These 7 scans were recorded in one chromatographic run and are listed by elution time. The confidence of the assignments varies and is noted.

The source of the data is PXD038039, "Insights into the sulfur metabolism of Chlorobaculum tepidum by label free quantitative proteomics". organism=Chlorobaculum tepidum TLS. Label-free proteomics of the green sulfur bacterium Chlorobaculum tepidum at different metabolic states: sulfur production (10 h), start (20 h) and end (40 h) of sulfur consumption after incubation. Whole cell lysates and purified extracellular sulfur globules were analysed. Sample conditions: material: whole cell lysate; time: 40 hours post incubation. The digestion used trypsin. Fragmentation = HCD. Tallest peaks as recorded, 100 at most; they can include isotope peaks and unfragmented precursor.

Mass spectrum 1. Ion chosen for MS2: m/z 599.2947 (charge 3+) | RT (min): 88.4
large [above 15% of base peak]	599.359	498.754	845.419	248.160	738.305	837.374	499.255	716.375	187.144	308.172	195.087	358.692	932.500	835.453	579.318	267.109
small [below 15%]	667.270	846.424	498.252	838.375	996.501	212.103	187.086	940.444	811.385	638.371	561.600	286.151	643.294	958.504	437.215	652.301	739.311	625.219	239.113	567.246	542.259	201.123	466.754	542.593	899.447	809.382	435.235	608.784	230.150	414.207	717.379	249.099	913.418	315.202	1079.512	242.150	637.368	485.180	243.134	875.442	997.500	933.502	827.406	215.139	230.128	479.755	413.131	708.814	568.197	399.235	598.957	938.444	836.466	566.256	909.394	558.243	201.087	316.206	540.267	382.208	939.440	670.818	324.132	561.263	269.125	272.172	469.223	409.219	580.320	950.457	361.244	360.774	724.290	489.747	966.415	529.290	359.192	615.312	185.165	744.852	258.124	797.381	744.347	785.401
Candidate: LGHEEGDVIEHSMITK as its M+1 isotope
ID confidence: 0.99
Other candidates: nothing close
Modified residues: none
Matched intensity: 41%
What each peak is: 248.160 y2 | 361.244 y3 | 579.318 y5 | 716.375 y6 | 358.692 y6^2 | 845.419 y7 | 958.504 y8 | 479.755 y8^2 | 529.290 y9^2 | 615.312 y11^2 | 542.259 y14^3 | 561.263 y15^3 | 308.172 b3 | 437.215 b4 | 566.256 b5 | 738.305 b7 | 837.374 b8 | 950.457 b9 | 608.784 b11^2 | 652.301 b12^2 | 230.150 y2-H2O | 827.406 y7-H2O | 414.207 y7-H2O^2 | 643.294 b12-H2O^2 | 708.814 b13-H2O^2 | 409.219 a4 | 809.382 a8 | 598.957 p^3 | 324.132 internal-GHE | 469.223 internal-HSMI | 485.180 internal-EHSM | 359.192 y6^2 iso1 | 542.593 y14^3 iso1 | 561.600 y15^3 iso1 | 580.320 y5 iso1 | 717.379 y6 iso1 | 739.311 b7 iso1 | 838.375 b8 iso1 | 846.424 y7 iso1

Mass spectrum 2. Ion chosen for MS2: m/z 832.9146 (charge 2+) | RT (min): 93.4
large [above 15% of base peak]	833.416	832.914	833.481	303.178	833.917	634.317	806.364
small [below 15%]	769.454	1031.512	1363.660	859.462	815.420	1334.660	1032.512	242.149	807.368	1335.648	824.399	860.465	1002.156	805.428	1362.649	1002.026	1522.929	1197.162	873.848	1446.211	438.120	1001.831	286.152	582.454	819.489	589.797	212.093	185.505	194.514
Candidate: AAVAALDGDQSIVEQR and a sodium ion in place of a proton (+21.982 Da), position not fixed by the fragments
ID confidence: 0.35
Other candidates: nothing close
What each peak is: 303.178 y2 | 859.462 y7 | 1031.512 y9 | 242.149 b3 | 634.317 b7 | 806.364 b9 | 1362.649 b14 | 286.152 y2-NH3 | 1334.660 a14 | 824.399 p-NH3^2 | 832.914 p^2 | 438.120 internal-D(na)GDQ | 807.368 b9 iso1 | 833.416 p^2 iso1 | 833.917 p^2 iso2 | 860.465 y7 iso1 | 1032.512 y9 iso1

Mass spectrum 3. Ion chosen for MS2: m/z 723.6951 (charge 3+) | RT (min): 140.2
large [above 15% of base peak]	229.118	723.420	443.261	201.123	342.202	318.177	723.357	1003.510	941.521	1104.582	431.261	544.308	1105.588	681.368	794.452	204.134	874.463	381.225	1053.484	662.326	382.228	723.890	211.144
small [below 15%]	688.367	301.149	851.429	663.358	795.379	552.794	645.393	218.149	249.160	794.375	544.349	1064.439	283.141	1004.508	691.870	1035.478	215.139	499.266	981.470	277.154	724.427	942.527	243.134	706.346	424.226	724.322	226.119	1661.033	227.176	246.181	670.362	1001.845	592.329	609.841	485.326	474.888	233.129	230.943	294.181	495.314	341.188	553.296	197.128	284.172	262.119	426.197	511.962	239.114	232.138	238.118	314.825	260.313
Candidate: IW(diox)DKIYDSIENDTIINGK
ID confidence: 0.80
Other candidates: nothing close
What each peak is: 204.134 y2 | 318.177 y3 | 431.261 y4 | 544.349 y5 | 645.393 y6 | 874.463 y8 | 1003.510 y9 | 688.367 b5 | 851.429 b6 | 1053.484 b8 | 301.149 y3-NH3 | 670.362 b5-H2O | 1035.478 b8-H2O | 1004.508 y9 iso1

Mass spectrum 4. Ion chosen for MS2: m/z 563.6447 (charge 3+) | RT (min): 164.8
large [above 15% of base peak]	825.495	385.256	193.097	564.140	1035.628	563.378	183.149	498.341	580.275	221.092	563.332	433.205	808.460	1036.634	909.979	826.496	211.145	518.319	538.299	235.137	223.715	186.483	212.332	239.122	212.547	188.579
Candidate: GYADFVPLGGNVIPLR as its M+1 isotope
ID confidence: 0.90
Other candidates: nothing close
Modified residues: none
Matched intensity: 63%
What each peak is: 385.256 y3 | 498.341 y4 | 825.495 y8 | 1035.628 y10 | 518.319 y10^2 | 221.092 b2 | 193.097 a2 | 183.149 internal-PL-CO | 211.145 internal-PL | 433.205 internal-ADFV | 538.299 internal-PLGGNV | 826.496 y8 iso1 | 1036.634 y10 iso1

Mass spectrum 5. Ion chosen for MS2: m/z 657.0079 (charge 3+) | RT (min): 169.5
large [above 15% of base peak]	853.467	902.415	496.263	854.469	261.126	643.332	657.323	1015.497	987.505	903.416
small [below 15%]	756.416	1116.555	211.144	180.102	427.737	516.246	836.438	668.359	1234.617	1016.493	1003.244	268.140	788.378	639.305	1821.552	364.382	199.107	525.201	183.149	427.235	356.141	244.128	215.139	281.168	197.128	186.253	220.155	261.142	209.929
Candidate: (pyro)-ERPFFENLTPLFPHSR
ID confidence: 0.50
Other candidates: nothing close
What each peak is: 496.263 y4 | 643.332 y5 | 756.416 y6 | 853.467 y7 | 427.235 y7^2 | 268.140 b2 | 788.378 b6 | 902.415 b7 | 1015.497 b8 | 1116.555 b9 | 836.438 y7-NH3 | 987.505 a8 | 183.149 internal-PL-CO | 197.128 internal-LT-H2O | 199.107 internal-TP | 211.144 internal-PL | 215.139 internal-LT | 854.469 y7 iso1 | 903.416 b7 iso1 | 1016.493 b8 iso1

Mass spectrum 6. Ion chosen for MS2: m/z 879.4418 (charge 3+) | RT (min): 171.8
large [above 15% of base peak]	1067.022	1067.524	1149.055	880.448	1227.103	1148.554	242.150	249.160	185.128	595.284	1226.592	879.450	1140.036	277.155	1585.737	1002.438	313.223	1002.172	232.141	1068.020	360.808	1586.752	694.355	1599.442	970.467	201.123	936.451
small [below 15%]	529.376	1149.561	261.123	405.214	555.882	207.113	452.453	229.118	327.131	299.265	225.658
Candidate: ALGVYPFFRPID(-h2o)DSEGPVVSFEGR
ID confidence: 0.10
Other candidates: ALGVYPFFRPIDD(-h2o)SEGPVVSFEGR - 0.10; ALGVYPFFRPIDDS(-h2o)EGPVVSFEGR - 0.05; ALGVYPFFRPIDDSE(-h2o)GPVVSFEGR - 0.05
The fragments leave the site open.
What each peak is under the best match: 232.141 y2 | 595.284 y5 | 694.355 y6 | 1585.737 y15 | 1067.022 y19^2 | 1148.554 y20^2 | 1226.592 y22^2 | 185.128 b2 | 242.150 b3 | 936.451 y17-NH3^2 | 1140.036 y20-NH3^2 | 261.123 internal-YP | 1067.524 y19^2 iso1 | 1068.020 y19^2 iso2 | 1149.055 y20^2 iso1 | 1149.561 y20^2 iso2 | 1227.103 y22^2 iso1 | 1586.752 y15 iso1

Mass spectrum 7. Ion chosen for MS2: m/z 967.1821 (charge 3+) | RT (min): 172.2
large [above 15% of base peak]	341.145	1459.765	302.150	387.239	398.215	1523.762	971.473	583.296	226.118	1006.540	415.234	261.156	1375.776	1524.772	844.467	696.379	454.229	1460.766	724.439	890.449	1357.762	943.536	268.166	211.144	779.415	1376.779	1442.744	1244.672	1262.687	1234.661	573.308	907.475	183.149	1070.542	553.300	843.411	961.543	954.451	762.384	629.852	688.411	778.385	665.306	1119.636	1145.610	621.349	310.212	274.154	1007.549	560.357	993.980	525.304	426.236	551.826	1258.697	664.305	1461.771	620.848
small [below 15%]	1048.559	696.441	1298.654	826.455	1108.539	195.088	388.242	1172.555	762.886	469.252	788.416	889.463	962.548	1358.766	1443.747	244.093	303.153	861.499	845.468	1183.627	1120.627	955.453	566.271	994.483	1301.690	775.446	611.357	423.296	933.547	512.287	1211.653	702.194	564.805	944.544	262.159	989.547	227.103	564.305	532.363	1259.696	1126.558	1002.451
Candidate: IPGFPIVLHGASSVPQDLVQM(ox)INAHGGK as its M+1 isotope
ID confidence: 0.98
Other candidates: nothing close
Modified residues: oxidation on M21
Matched intensity: 64%
What each peak is: 261.156 y3 | 398.215 y4 | 469.252 y5 | 583.296 y6 | 696.379 y7 | 843.411 y8 | 971.473 y9 | 1070.542 y10 | 1183.627 y11 | 1298.654 y12 | 1523.762 y14 | 762.384 y14^2 | 211.144 b2 | 268.166 b3 | 415.234 b4 | 512.287 b5 | 724.439 b7 | 551.826 b11^2 | 1375.776 b14 | 566.271 y6-NH3 | 779.415 y8-CH4SO | 907.475 y9-CH4SO | 954.451 y9-NH3 | 1006.540 y10-CH4SO | 1234.661 y12-CH4SO | 1459.765 y14-CH4SO | 1258.697 b13-H2O | 629.852 b13-H2O^2 | 1357.762 b14-H2O | 183.149 a2 | 387.239 a4 | 696.441 a7 | 302.150 internal-PGF | 310.212 internal-PIV | 341.145 internal-PQD | 423.296 internal-PIVL | 454.229 internal-PQDL | 553.300 internal-PQDLV | 560.357 internal-PIVLH | 611.357 internal-PGFPIV | 262.159 y3 iso1 | 303.153 internal-PGF iso1 | 388.242 a4 iso1 | 762.886 y14^2 iso1 | 955.453 y9-NH3 iso1 | 1007.549 y10-CH4SO iso1 | 1259.696 b13-H2O iso1 | 1358.766 b14-H2O iso1 | 1376.779 b14 iso1 | 1460.766 y14-CH4SO iso1 | 1461.771 y14-CH4SO iso2 | 1524.772 y14 iso1